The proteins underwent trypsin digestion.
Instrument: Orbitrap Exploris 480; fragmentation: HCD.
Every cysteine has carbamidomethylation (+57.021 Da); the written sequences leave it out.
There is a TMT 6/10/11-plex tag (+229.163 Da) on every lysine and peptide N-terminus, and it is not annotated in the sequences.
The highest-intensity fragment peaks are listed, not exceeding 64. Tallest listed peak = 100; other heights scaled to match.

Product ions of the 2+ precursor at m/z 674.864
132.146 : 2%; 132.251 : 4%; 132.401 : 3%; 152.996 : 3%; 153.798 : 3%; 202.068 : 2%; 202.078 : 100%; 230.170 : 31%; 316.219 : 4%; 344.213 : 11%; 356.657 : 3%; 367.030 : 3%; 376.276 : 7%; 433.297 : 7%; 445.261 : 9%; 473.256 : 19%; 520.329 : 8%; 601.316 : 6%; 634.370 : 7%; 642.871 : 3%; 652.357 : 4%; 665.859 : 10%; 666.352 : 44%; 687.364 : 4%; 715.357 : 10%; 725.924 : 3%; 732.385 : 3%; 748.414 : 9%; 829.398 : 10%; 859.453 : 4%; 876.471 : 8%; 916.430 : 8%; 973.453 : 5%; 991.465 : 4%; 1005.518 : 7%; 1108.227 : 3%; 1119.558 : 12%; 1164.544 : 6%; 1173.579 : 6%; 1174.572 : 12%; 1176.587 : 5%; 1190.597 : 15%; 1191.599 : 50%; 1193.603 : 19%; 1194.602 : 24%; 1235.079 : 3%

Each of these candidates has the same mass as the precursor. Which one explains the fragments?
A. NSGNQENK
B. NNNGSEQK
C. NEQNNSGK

(C)
Matched b and y fragment ions: 4 for A, 4 for B and 14 for C.

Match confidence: 99%
Annotation: whole tag = 230.170, a1 = 316.219, b1 = 344.213, y1 = 376.276, y2 = 433.297, a2 = 445.261, b2 = 473.256, y3 = 520.329, b3 = 601.316, y4 = 634.370, precursor-H2O++ = 665.859, precursor-NH3++ = 666.352, a4 = 687.364, b4 = 715.357, y5 = 748.414, b5 = 829.398, y6-NH3 = 859.453, y6 = 876.471, b6 = 916.430, b7 = 973.453, y7 = 1005.518